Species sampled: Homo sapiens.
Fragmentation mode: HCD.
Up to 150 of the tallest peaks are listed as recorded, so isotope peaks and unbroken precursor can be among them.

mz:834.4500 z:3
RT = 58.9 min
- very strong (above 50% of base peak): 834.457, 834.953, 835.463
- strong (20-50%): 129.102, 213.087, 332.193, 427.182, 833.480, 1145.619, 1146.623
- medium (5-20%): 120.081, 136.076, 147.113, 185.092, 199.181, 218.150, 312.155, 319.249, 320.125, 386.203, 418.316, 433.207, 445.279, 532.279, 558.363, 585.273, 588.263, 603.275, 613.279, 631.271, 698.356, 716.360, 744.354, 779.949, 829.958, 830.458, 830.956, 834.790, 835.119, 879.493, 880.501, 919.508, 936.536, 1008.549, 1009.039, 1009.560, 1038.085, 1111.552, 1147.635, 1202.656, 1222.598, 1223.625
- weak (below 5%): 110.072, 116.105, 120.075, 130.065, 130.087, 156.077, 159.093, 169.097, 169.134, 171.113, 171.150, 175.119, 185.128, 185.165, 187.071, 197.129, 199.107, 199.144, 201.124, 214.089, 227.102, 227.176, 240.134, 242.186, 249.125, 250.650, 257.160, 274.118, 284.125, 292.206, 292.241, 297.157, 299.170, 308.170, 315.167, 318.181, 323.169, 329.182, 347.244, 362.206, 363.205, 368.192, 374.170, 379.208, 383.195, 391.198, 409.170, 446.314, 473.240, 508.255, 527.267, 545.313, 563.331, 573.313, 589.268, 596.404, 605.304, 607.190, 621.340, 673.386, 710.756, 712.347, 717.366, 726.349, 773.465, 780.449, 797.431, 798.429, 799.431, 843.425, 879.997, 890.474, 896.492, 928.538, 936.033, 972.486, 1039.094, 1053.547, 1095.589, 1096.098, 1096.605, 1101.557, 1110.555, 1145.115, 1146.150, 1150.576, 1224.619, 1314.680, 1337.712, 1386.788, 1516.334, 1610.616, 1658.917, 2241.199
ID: PDVDGFLVGGASLKPEFVDIINAK
P(correct): 99%
Not ruled out: -
Calculated monoisotopic mass: 2500.3213 Da | Intensity explained: 47% | Backbone bonds with an ion: 15 of 23 | Species: Homo sapiens | Neutral mass: 2500.328 Da | Stretches of unproven order: G5-F6, G9-S12, L13-K14, P15-V18
Interpreted peaks:
- F immonium, 120.081
- y1-H2O, 129.102
- y1-NH3, 130.087
- y1, 147.113
- a2, 185.092
- internal PE-CO, 199.107
- internal II-CO, 199.181
- y2-NH3, 201.124
- b2, 213.087
- b2 iso1, 214.089
- y2, 218.150
- internal PE, 227.102
- internal II, 227.176
- internal LK, 242.186
- internal INA, 299.170
- b3, 312.155
- y3-NH3, 315.167
- internal GFL, 318.181
- internal DGF, 320.125
- internal GASL, 329.182
- y3, 332.193
- internal PEF, 374.170
- b4-H2O, 409.170
- b4, 427.182
- internal DGFL, 433.207
- y4, 445.279
- internal PEFV, 473.240
- y5, 558.363
- y10^2, 573.313
- internal PEFVD, 588.263
- internal PEFVD iso1, 589.268
- a6, 603.275
- b6, 631.271
- y6, 673.386
- a7, 716.360
- a7 iso1, 717.366
- b7-H2O, 726.349
- b7, 744.354
- y16^2, 829.958
- y16^2 iso1, 830.458
- y16^2 iso2, 830.956
- b8, 843.425
- y17^2, 879.493
- y17^2 iso1, 879.997
- y17^2 iso2, 880.501
- y18^2, 936.033
- y18^2 iso1, 936.536
- b19^2, 972.486
- y20^2, 1038.085
- y21^2, 1095.589
- y21^2 iso1, 1096.098
- y21^2 iso2, 1096.605
- y22^2, 1145.115
- y10, 1145.619
- y10 iso1, 1146.623
- y10 iso2, 1147.635
- y23^2, 1202.656
- y12, 1386.788
- y16, 1658.917